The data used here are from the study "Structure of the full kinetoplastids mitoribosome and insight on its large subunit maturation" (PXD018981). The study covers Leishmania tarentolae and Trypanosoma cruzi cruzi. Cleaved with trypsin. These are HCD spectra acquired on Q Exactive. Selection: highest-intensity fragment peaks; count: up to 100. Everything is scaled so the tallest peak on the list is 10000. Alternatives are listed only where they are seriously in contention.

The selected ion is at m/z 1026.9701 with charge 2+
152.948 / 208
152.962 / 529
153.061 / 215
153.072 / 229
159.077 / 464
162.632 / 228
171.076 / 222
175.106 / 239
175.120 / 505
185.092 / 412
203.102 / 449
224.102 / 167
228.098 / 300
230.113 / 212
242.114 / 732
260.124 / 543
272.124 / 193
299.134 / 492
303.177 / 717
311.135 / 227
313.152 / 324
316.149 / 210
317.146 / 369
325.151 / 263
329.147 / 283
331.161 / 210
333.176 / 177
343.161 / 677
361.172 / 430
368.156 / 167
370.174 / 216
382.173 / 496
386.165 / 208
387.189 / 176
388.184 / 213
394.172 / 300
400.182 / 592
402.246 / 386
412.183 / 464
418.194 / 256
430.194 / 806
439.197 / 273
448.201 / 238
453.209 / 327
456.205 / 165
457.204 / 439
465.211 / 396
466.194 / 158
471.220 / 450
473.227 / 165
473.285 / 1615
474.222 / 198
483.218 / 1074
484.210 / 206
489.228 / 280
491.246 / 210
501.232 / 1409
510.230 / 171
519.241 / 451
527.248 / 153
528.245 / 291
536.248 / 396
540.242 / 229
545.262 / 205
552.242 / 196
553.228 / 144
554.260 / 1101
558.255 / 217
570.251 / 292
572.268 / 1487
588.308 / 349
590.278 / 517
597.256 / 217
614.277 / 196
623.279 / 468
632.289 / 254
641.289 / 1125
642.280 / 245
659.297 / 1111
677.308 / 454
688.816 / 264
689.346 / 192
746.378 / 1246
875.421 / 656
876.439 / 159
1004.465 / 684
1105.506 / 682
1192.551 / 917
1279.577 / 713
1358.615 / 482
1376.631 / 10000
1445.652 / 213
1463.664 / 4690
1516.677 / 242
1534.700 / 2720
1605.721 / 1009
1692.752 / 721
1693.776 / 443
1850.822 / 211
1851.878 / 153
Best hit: TTGTSAASPSSTEEGTDAVQR
Confidence in the match: confident, 99%
Mods: none | Molecular formula: C80H133N25O38 | Monoisotopic mass: 2051.9243 Da | Residues whose order the peaks leave open: none
Peak labels: 1376.631 y13; 1463.664 y14; 1534.700 y15; 473.285 y4; 572.268 b7-H2O; 501.232 b6-H2O; 746.378 y7; 659.297 b8-H2O; 1605.721 y16; 1192.551 y11; 430.194 b5-H2O; 242.114 b3-H2O; 1692.752 y17; 303.177 y2; 1279.577 y12; 1004.465 y9; 1105.506 y10; 343.161 b4-H2O; 875.421 y8; 260.124 b3; 590.278 b7; 175.120 y1; 1358.615 y13-H2O; 159.077 int(TG); 677.308 b8; 519.241 b6; 203.102 b2; 361.172 b4; 185.092 b2-H2O; 402.246 y3; 317.146 int(GTSA); 588.308 y5; 688.816 y13 2+; 1516.677 y15-H2O; 175.106 a2; 448.201 b5; 1445.652 y14-H2O; 230.113 int(SAA); 1850.822 y19; 331.161 int(TSAA); 491.246 a6; 272.124 int(SPS); 689.346 y6; 333.176 a4; 387.189 int(TDAV)